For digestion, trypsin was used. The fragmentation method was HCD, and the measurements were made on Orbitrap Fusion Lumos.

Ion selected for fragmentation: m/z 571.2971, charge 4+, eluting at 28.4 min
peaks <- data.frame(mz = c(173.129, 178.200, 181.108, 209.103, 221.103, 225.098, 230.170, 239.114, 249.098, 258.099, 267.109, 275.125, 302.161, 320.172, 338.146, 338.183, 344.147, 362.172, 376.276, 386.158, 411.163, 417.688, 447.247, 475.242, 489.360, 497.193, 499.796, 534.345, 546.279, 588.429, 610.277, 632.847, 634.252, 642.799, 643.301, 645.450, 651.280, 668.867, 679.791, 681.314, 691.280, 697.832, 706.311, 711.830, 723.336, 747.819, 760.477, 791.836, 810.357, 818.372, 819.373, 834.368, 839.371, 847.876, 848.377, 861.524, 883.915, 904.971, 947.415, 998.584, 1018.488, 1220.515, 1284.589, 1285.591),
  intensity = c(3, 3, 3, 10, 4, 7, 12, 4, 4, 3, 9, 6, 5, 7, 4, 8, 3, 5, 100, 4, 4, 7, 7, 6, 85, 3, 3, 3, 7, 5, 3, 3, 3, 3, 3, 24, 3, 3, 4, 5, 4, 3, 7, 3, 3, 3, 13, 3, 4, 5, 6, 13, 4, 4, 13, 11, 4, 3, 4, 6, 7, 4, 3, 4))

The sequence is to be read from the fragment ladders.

A precursor at m/z 571.2971 with charge 4+ means a neutral mass of 2281.159 Da.

Stepping through the y ions from the C-terminus, beginning from water plus a proton (19.018):
y1 376.276: +357.258 = K(+229.16)
y2 489.360: +113.084 = L/I
y3 588.429: +99.069 = V
y4 645.450: +57.021 = G
y5 760.477: +115.027 = D
y6 861.524: +101.047 = T
y7 998.584: +137.060 = H
Delta (MH+ - last y): 1283.58 = a gap that this step does not resolve

b ladder from the N-terminus, baseline proton = 1.007:
b(n) 338.183: +337.176 = a gap that this step does not resolve
b(n) 475.242: +137.059 = H
b(n) 546.279: +71.037 = A
b(n) 706.311: +160.032 = C(+57.02)
b(n) 834.368: +128.057 = Q
b(n) 1018.488: +184.120 = tentatively A + L/I, order unknown
b(n) 1284.589: +266.101 = tentatively E + H, order unknown

Putting the steps together: (337.176 Da)HAC[Carbamidomethyl]Q(184.120 Da)(266.101 Da)HTDGVLK[TMT6plex]. This is not a full sequence. I and L are not distinguished.

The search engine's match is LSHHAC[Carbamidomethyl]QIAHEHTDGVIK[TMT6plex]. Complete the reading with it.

The gap of 337.176 is LSH, calculated 337.175.
The gap of 184.120 is IA, calculated 184.121.
The gap of 266.101 is HE, calculated 266.102.
Whole peptide: calculated 2281.159 Da, measured 2281.159.

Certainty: 99%
Ion assignments: 173.129 -> a2; 181.108 -> int HA-28; 209.103 -> int HA; 221.103 -> int HT-18; 225.098 -> int SH; 230.170 -> cleaved tag; 239.114 -> int HT; 249.098 -> int HE-18; 267.109 -> int HE; 275.125 -> int HH; 320.172 -> b3-18; 338.146 -> int AHE; 338.183 -> b3; 376.276 -> y1; 411.163 -> int HTDG; 417.688 -> b7^2; 447.247 -> a4; 475.242 -> b4; 489.360 -> y2; 497.193 -> int HAC[Carbamidomethyl]Q; 499.796 -> y7^2; 546.279 -> b5; 588.429 -> y3; 632.847 -> y9^2; 642.799 -> b11^2; 643.301 -> b11^2 isotope; 645.450 -> y4; 706.311 -> b6; 760.477 -> y5; 810.357 -> b14-18^2; 819.373 -> b14^2; 834.368 -> b7; 839.371 -> b15-17^2; 847.876 -> b15^2; 861.524 -> y6; 998.584 -> y7; 1018.488 -> b9; 1284.589 -> b11; 1285.591 -> b11 isotope